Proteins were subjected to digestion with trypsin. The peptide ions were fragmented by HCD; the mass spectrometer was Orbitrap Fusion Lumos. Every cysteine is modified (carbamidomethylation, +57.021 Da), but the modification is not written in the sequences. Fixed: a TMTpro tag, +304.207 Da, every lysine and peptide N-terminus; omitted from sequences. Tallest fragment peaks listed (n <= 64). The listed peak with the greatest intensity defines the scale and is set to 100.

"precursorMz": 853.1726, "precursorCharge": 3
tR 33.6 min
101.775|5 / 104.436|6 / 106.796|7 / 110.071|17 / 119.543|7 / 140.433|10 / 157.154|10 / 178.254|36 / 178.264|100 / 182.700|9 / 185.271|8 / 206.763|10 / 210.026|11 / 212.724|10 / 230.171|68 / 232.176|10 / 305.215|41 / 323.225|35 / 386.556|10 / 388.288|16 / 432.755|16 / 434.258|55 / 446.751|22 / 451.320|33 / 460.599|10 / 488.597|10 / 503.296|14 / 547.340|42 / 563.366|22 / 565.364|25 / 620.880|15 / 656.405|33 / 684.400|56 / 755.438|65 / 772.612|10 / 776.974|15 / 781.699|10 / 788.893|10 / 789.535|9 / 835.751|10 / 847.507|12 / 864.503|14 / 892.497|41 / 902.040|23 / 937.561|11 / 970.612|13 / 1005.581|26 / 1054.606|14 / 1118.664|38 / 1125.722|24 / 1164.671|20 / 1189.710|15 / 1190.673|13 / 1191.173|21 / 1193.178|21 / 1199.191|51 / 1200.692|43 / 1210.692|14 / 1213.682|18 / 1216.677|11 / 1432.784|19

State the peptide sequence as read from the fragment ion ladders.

Precursor (3+) at m/z 853.1726: neutral mass 2556.496 Da.

We read the y series from the C-terminus, starting from water plus a proton (19.018):
y1 451.320: +432.302 = K(+304.21)
y2 565.364: +114.044 = N
y4 1125.722: +560.358 = perhaps K(+304.21) + Q (order unknown)
Remainder from the last y ion to MH+: 1431.78 = a gap of unknown composition

From the N-terminus, the b series, with one proton (1.007) as its origin:
b1 434.258: +433.251 = E with the terminal +304.21
b2 547.340: +113.082 = L/I
b3 684.400: +137.060 = H
b4 755.438: +71.038 = A
b5 892.497: +137.059 = H
b6 1005.581: +113.084 = L/I
b7 1118.664: +113.083 = L/I
b8 1189.710: +71.046 = A
b10 1432.784: +243.074 = perhaps D + Q, or E + N (order unknown)

Combined: ELHAHLLA[243.074][560.358]NK. These steps give only the mass of each gap. L = Leu or Ile.

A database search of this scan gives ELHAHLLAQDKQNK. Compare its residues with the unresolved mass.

QD weighs 243.086, for the gap of 243.074.
K[TMTpro]Q weighs 560.361, for the gap of 560.358.
Whole peptide: calculated 2556.496 Da, measured 2556.496.

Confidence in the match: high
Assigned peaks:
  755.438 b4
  684.400 b3
  434.258 b1
  547.340 b2
  305.215 intact tag
  892.497 b5
  1118.664 b7
  451.320 y1
  656.405 a3
  1005.581 b6
  565.364 y2
  1125.722 y4
  902.040 y10(2+)
  446.751 b5(2+)
  563.366 y4(2+)
  1432.784 b10
  110.071 imm(H)
  776.974 y8(2+)
  620.880 y5(2+)
  1189.710 b8
  503.296 b6(2+)
  864.503 a5
  937.561 y11(2+)